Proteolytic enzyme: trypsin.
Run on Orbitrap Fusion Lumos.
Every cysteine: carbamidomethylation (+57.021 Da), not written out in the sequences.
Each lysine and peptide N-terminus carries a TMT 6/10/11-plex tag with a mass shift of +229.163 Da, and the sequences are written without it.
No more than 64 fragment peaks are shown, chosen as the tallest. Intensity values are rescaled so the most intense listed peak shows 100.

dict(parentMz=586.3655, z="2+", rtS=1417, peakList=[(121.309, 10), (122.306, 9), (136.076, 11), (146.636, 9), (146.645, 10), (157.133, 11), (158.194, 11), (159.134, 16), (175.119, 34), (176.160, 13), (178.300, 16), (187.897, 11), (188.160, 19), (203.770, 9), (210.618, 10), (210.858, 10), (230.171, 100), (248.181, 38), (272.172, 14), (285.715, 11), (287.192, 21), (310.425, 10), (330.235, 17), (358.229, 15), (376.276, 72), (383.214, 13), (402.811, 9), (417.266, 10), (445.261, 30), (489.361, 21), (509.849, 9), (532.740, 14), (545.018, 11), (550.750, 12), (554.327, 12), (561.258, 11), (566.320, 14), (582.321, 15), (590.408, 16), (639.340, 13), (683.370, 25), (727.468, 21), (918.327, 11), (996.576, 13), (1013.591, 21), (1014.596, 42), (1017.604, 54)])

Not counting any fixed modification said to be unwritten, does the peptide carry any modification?
No modifications to list.

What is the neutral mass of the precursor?
1170.716 Da, from (m/z − 1.00728) × 2.

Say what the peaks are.
- 230.171: cleaved tag
- 376.276: y1
- 445.261: b3
- 683.370: b5
- 287.192: b1
- 727.468: y4
- 489.361: y2
- 330.235: a2
- 590.408: y3
- 582.321: b4
- 358.229: b2
- 554.327: a4
- 417.266: a3

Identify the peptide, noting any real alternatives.
GASHTLK
Estimated confidence: 98%

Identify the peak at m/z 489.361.
What appears at m/z 489.361 is y2, namely the last 2 residues (LK), charge 1+.

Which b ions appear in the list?
b1, b2, b3, b4 and b5.

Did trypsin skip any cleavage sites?
There are none.